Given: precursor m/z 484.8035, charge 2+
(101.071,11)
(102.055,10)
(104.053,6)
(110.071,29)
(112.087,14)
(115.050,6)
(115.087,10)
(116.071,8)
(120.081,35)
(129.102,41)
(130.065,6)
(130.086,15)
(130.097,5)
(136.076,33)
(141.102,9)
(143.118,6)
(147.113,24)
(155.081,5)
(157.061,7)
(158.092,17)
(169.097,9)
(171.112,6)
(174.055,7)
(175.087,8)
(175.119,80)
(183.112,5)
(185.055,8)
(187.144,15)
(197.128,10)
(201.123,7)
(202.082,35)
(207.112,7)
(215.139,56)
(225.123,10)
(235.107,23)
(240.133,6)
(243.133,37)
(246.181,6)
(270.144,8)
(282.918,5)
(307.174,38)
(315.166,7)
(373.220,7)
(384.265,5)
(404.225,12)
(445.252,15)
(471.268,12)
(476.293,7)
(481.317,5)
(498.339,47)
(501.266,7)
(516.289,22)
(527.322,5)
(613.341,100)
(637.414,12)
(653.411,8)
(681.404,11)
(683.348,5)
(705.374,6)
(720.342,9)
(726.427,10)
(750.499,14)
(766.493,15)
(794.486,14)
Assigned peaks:
  112.087 R-NH3 immonium
  158.092 y1-NH3
  175.119 y1
  185.055 b2-NH3
  202.082 b2
  315.166 b3
  384.265 y6²⁺
  471.268 b4
  476.293 p-NH3²⁺
  481.317 y4-NH3
  498.339 y4
  637.414 y5-NH3
  653.411 a6
  681.404 b6
  750.499 y6-NH3
  766.493 a7
  794.486 b7
Proposed sequence: SNIRPLLR
Confidence: 0.95
Chemical formula: C42H77N15O11 | Theoretical neutral mass: 967.5927 Da | Mass error: -0.3 ppm | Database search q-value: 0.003 | Precursor neutral mass: 967.592 Da

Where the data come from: Sample from Drosophila melanogaster. Protein digestion was performed with trypsin. Note that the data were acquired on Q Exactive with HCD fragmentation.